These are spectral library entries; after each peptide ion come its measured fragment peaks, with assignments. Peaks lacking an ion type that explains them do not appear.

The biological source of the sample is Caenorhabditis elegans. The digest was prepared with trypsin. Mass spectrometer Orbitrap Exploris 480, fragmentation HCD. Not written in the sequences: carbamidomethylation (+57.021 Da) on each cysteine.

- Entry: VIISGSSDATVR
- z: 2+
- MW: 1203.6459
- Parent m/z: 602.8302
#Mass	relative abundance	label
173.128	9	internal-IS-CO
175.118	8	y1
185.164	96	a2
201.123	8	internal-IS
213.158	72	b2
326.240	10	b3
446.271	12	y4
648.328	9	y6
735.359	7	y7
792.382	37	y8
861.397	6	y9-H2O
879.411	100	y9
992.493	96	y10
//
Estimated probability: 99%